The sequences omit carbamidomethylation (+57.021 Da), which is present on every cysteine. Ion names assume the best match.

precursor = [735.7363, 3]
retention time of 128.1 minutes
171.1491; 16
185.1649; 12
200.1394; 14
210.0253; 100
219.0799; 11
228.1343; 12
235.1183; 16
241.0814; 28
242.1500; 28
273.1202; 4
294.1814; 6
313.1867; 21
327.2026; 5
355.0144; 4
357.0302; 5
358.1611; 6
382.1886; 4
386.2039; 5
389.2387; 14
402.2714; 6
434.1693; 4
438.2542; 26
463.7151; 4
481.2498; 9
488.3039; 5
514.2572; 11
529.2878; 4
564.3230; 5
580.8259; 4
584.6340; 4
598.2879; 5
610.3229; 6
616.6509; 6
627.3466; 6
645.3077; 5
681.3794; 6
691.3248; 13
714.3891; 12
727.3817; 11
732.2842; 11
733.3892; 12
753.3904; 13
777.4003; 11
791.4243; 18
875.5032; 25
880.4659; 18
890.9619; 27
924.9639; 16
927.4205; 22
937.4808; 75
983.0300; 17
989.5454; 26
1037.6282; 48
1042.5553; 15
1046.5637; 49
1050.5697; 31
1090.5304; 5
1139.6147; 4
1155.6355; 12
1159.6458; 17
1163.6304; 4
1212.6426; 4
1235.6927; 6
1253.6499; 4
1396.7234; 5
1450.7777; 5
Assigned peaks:
389.2387	y3 +LEK
488.3039	y4 +V
733.3892	y6 +NM
880.4659	y7 +F
937.4808	y8 +G
1050.5697	y9 +I
1163.6304	y10 +I
1450.7777	y13 +EAS
1046.5637	y19²⁺
242.1500	b2 +IQ
514.2572	b5 +GTN
627.3466	b6 +I
1042.5553	b10
1155.6355	b11 +I
610.3229	b6-NH3
273.1202	int(GTN)
386.2039	int(GTNI)
Match: IQGTNIKEASIIGFNMVLEK (very strong, 99%)
Modified residues: none
Calculated mass: 2204.1875 Da
Mass error: -0.2 ppm
Backbone bonds with an ion: 12 of 19
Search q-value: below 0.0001
Source protein: Transposase (B0513.4, O45227)
Location: 88-107
Organism: Caenorhabditis elegans
Neutral mass: 2204.187 Da
Stretches of unproven order: G3-N5, E8-S10, N15-M16, L18-K20

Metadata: Sampled organism(s): Caenorhabditis elegans. Sample conditions: material: whole worms; extract: tryptic digest of worm lysate. The proteins were cleaved with trypsin. The measurements were made on Q Exactive.